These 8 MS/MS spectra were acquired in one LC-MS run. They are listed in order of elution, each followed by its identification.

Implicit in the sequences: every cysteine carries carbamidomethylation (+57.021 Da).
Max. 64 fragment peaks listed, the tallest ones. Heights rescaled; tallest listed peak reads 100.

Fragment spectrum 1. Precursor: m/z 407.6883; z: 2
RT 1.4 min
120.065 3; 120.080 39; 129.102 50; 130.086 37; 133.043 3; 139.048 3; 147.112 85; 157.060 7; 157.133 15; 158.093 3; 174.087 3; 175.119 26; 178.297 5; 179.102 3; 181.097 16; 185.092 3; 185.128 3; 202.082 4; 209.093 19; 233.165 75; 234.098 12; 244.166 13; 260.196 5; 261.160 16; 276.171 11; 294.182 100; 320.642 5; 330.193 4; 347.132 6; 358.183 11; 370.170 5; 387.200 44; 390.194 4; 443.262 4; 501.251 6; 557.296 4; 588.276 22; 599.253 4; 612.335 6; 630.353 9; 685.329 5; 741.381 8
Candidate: EPSNPDR (prob. 0.98)
Monoisotopic mass: 813.3617 Da
Backbone bonds with an ion: 4 of 6
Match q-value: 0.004
What each peak is: y_1-NH3 158.09 | y_1 175.12 | b_2-H2O 209.09 | y_3-NH3 370.17 | y_3 387.20 | y_5 588.28 | y_6 685.33

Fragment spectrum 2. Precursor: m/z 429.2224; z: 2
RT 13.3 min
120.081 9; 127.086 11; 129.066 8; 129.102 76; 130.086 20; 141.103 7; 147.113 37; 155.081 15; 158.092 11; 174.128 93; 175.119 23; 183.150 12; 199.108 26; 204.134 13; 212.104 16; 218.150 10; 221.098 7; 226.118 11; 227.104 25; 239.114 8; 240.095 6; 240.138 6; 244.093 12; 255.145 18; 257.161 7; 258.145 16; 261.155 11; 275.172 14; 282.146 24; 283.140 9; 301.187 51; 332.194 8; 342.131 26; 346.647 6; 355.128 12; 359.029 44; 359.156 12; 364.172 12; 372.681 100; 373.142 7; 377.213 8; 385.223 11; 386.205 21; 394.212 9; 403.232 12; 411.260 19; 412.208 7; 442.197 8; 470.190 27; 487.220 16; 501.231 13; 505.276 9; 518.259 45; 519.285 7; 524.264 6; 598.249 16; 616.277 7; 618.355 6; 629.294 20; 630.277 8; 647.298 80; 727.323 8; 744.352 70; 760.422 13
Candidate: LPEDQQK (prob. 0.99)
Monoisotopic mass: 856.4290 Da
Backbone bonds with an ion: 6 of 6
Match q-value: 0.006
What each peak is: y_1-H2O 129.10 | y_1-NH3 130.09 | y_1 147.11 | a_2 183.15 | y_2-H2O 257.16 | y_2-NH3 258.15 | y_2 275.17 | int. PED 342.13 | y_6-NH3^2+ 364.17 | y_6^2+ 372.68 | y_3-NH3 386.21 | y_3 403.23 | int. PEDQ 470.19 | y_4-NH3 501.23 | y_4 518.26 | int. PEDQQ 598.25 | y_5-H2O 629.29 | y_5-NH3 630.28 | y_5 647.30 | y_6-NH3 727.32 | y_6 744.35

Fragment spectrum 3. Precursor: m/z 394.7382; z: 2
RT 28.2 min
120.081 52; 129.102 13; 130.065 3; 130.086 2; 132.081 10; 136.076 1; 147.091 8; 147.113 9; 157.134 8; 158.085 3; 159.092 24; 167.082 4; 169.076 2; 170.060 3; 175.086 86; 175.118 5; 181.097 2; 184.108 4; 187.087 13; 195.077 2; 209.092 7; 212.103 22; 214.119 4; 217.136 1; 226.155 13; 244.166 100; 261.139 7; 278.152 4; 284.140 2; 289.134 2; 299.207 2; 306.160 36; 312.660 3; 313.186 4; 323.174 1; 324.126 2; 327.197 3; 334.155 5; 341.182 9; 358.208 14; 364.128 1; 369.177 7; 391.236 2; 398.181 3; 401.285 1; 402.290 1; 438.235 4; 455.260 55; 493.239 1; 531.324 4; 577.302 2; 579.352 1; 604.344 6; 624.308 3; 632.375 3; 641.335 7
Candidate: ALGGVIMK (prob. 0.90)
Monoisotopic mass: 787.4626 Da
Backbone bonds with an ion: 4 of 7
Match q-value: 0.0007
What each peak is: y_1-H2O 129.10 | y_1-NH3 130.09 | y_1 147.11 | a_2 157.13 | y_2 278.15 | y_3 391.24 | y_6 604.34

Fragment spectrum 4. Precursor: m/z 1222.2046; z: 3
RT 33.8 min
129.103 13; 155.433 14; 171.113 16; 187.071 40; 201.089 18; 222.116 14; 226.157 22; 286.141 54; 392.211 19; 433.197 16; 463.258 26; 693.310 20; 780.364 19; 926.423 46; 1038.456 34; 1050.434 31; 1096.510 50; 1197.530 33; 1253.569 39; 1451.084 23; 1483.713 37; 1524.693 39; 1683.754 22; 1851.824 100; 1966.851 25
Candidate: GEVAEMFSYEESNPKDPAAETESKEESTEASASK (prob. 0.90)
Monoisotopic mass: 3663.5894 Da
Backbone bonds with an ion: 12 of 33
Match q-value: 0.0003
What each peak is: y_1-H2O 129.10 | int. VA 171.11 | b_2 187.07 | b_3 286.14 | y_4 392.21 | y_5 463.26 | y_8 780.36 | y_18^2+ 926.42 | y_10 1038.46 | y_21^2+ 1096.51 | b_22-H2O^2+ 1197.53 | y_12 1253.57 | y_28^2+ 1524.69 | y_16 1683.75 | y_18 1851.82 | y_19 1966.85

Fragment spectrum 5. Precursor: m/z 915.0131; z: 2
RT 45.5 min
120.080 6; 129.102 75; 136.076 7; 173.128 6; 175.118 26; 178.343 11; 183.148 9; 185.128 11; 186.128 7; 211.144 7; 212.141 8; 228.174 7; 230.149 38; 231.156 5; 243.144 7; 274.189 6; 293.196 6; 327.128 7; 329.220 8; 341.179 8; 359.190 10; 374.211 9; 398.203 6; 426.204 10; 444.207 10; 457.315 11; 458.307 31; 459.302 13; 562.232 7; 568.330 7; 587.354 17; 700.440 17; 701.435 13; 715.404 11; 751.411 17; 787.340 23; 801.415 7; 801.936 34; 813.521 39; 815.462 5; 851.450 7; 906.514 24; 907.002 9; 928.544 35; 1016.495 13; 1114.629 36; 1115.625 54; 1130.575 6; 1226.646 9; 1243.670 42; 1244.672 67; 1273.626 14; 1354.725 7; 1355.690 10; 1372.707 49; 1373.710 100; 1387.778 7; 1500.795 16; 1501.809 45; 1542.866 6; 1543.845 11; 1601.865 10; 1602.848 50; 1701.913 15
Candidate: KVTKEEWDIIEGLIR (prob. 0.99)
Monoisotopic mass: 1828.0094 Da
Backbone bonds with an ion: 11 of 14
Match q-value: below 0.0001
What each peak is: y_1 175.12 | b_2-NH3 211.14 | b_2 228.17 | b_3 329.22 | int. TKE 359.19 | b_4 457.32 | y_4 458.31 | y_5 587.35 | y_6 700.44 | b_6 715.40 | y_13^2+ 801.42 | y_7 813.52 | prec-NH3^2+ 906.51 | y_8 928.54 | b_8 1016.50 | y_9 1114.63 | y_10-NH3 1226.65 | y_10 1243.67 | y_11-H2O 1354.73 | y_11-NH3 1355.69 | y_11 1372.71 | y_12 1500.80 | y_13 1601.87

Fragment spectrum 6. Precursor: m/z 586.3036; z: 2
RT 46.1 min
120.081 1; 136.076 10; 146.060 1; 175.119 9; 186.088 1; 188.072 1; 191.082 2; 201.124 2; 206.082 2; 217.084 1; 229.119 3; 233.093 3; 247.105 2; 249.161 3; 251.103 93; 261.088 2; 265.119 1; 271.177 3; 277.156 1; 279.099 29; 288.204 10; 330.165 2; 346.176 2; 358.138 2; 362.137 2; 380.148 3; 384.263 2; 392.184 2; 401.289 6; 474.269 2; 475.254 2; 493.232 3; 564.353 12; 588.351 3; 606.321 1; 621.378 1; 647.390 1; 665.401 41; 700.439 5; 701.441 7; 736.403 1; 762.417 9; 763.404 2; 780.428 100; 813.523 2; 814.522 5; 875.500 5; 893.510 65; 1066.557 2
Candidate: DYIDTYLLR (prob. 0.99)
Monoisotopic mass: 1170.5921 Da
Backbone bonds with an ion: 7 of 8
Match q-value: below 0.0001
What each peak is: immonium Y 136.08 | y_1 175.12 | int. ID-CO 201.12 | int. DT 217.08 | int. ID 229.12 | int. YI-CO 249.16 | a_2 251.10 | b_2-H2O 261.09 | int. TY 265.12 | y_2-NH3 271.18 | int. YI 277.16 | b_2 279.10 | y_2 288.20 | int. IDT 330.17 | int. DTY-H2O 362.14 | int. DTY 380.15 | y_3-NH3 384.26 | b_3 392.18 | y_3 401.29 | int. YIDT 493.23 | y_4 564.35 | y_5-H2O 647.39 | y_5 665.40 | y_6-H2O 762.42 | y_6-NH3 763.40 | y_6 780.43 | y_7-H2O 875.50 | y_7 893.51

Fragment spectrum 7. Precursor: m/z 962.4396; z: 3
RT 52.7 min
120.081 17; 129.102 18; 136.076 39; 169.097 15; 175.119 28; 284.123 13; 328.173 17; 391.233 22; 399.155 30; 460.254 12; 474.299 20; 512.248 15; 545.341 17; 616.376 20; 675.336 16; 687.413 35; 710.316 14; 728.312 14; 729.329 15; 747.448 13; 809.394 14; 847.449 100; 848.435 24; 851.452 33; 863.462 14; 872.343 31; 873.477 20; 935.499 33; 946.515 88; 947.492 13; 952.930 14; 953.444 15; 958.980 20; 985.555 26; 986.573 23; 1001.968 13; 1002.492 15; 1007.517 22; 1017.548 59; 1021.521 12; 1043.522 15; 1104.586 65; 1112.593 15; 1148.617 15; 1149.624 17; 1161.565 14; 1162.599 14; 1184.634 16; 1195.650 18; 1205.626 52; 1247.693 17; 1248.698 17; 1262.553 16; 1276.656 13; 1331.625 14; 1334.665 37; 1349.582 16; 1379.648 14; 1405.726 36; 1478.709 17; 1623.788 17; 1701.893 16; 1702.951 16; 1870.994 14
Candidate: YKECCMPPPVSMAETSAVCAAASVLR (prob. 0.99)
Monoisotopic mass: 2884.3050 Da
Backbone bonds with an ion: 16 of 25
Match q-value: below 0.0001
What each peak is: immonium Y 136.08 | y_1 175.12 | int. PPPV 391.23 | y_4 474.30 | y_5 545.34 | y_6 616.38 | y_7 687.41 | y_8 847.45 | y_9 946.52 | y_19^2+ 958.98 | y_20^2+ 1007.52 | y_10 1017.55 | y_11 1104.59 | y_12 1205.63 | b_10 1262.55 | y_13 1334.67 | b_11 1349.58 | y_14 1405.73 | y_16 1623.79

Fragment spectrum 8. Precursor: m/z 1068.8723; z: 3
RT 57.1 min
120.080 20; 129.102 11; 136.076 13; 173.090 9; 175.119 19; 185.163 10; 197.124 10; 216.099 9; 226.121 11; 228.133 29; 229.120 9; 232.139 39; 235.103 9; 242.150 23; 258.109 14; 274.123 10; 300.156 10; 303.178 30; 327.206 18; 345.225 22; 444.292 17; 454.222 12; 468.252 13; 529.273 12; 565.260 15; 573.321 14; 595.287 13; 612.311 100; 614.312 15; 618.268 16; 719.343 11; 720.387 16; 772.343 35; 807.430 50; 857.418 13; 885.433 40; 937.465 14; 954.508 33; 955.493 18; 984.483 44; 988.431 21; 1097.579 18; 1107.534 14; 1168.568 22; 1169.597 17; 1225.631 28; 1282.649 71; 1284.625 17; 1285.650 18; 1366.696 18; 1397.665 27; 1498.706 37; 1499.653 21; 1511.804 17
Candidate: ALIDMYTEGILDLTEMIGQLVLCPPDQR (prob. 0.90)
Monoisotopic mass: 3203.5916 Da
Backbone bonds with an ion: 10 of 27
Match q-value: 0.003
What each peak is: immonium Y 136.08 | y_1 175.12 | int. EGI 300.16 | y_2 303.18 | y_5-NH3 595.29 | y_5 612.31 | y_6 772.34 | y_7 885.43 | y_8 984.48 | y_9 1097.58 | b_10 1107.53 | y_10 1225.63 | y_11 1282.65

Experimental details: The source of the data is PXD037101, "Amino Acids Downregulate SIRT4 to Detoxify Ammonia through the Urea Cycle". The sample is from Mus musculus. The study asks how amino acids regulate ammonia removal and shows that SIRT4 removes lysine carbamylation from ornithine transcarbamylase (OTC K307) to inactivate it. These two runs are carbamyl-lysine-enriched peptide analyses of mouse liver, used to screen for carbamylated proteins. Sample conditions: material: liver; extract: carbamyl-lysine peptide immunoenrichment. Digestion enzyme: trypsin. The instrument was Orbitrap Fusion Lumos, and the fragmentation method was HCD.